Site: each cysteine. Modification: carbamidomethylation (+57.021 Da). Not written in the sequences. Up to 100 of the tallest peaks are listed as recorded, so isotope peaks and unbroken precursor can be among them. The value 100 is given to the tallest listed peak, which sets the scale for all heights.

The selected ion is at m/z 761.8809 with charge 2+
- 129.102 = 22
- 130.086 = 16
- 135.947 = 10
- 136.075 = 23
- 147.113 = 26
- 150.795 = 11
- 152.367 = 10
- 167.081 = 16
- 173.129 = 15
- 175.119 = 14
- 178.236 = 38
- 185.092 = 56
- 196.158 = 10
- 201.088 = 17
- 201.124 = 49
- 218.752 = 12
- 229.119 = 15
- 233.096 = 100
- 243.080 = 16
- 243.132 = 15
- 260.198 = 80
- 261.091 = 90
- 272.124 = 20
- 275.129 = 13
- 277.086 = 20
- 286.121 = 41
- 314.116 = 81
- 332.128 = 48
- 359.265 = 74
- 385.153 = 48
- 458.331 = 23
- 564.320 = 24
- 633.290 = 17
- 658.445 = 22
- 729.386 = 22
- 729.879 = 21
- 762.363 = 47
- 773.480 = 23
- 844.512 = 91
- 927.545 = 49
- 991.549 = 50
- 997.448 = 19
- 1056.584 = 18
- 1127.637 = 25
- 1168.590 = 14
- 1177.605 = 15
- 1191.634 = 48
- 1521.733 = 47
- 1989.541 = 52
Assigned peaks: y1-18 129.10 | y1-17 130.09 | y1 147.11 | int. SI-28 173.13 | int. AE 201.09 | int. SI 201.12 | a2 233.10 | b2-18 243.08 | y2 260.20 | b2 261.09 | int. AAE 272.12 | int. EM(+15.99) 277.09 | b3-18 314.12 | b3 332.13 | y3 359.27 | b4-18 385.15 | y4 458.33 | y6 658.45 | parent-64^2+ 729.88 | y7 773.48 | y8 844.51 | y9 991.55 | y11-64 1127.64 | y11 1191.63
What it could be:
- EMAAEM(+15.99)ADSIVVLK (0.99)
Molecular formula: C64H111N15O23S2; Theoretical neutral mass: 1521.7419 Da; Mass error: +3.5 ppm; Intensity explained: 63%; Bond coverage: 10 of 13; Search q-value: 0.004

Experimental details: The study covers Spodoptera frugiperda and Trichoplusia ni. Recorded for this sample: strain: High Five; material: cells; extract: tryptic peptides, high pH reversed-phase prefractionated; method: MaxQuant Andromeda peak list, HCD FTMS. The protein sample was treated with trypsin for digestion. Peaks come from MaxQuant's processed lists, in which most multiply charged fragments are given as 1+.